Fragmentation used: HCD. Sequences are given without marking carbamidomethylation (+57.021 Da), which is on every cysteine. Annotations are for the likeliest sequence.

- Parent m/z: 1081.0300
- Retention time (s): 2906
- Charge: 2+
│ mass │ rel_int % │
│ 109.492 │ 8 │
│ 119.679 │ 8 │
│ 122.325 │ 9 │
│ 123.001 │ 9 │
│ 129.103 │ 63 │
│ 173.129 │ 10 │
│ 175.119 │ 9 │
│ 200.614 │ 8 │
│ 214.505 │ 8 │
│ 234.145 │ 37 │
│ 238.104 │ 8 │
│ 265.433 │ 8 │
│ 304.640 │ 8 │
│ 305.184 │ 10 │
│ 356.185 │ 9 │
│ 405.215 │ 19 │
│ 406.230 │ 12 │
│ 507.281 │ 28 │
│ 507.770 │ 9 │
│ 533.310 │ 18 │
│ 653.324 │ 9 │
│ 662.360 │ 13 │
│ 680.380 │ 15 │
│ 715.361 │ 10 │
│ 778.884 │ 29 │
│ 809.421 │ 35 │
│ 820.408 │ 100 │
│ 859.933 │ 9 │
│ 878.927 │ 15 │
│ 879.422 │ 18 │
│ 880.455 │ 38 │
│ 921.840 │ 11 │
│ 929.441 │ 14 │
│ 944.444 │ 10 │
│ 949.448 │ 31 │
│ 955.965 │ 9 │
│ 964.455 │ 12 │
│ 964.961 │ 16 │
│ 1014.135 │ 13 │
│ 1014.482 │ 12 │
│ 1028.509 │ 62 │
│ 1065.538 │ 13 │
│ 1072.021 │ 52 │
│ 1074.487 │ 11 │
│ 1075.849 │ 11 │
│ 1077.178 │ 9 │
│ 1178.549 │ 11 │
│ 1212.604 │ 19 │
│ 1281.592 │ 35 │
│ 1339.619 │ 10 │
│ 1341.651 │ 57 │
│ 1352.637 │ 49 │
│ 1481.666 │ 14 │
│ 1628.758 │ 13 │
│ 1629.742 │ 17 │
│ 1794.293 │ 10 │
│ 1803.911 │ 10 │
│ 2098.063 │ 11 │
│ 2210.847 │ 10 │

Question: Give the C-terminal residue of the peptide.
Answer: Serine, written S.

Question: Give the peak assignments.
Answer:
ion	m/z
y8	820.408
b18++	1028.509
b11	1341.651
parent-H2O++	1072.021
y13	1352.637
b7	880.455
y2	234.145
b6	809.421
y12	1281.592
y9	949.448
y5	507.281
b3	405.215
b10	1212.604
y16++ M+1	879.422
b4	533.310
b17++ M+1	964.961
y16++	878.927
b5	680.380
y14	1481.666
b5-H2O	662.360
y15	1628.758
b9	1065.538
y4	406.230
b17++	964.455
y3	305.184

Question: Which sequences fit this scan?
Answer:
1) FKEKFEAGQFEPSETTAKS (0.98)

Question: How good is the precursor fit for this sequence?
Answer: Calculated m/z: 1081.0260; error: +3.7 ppm.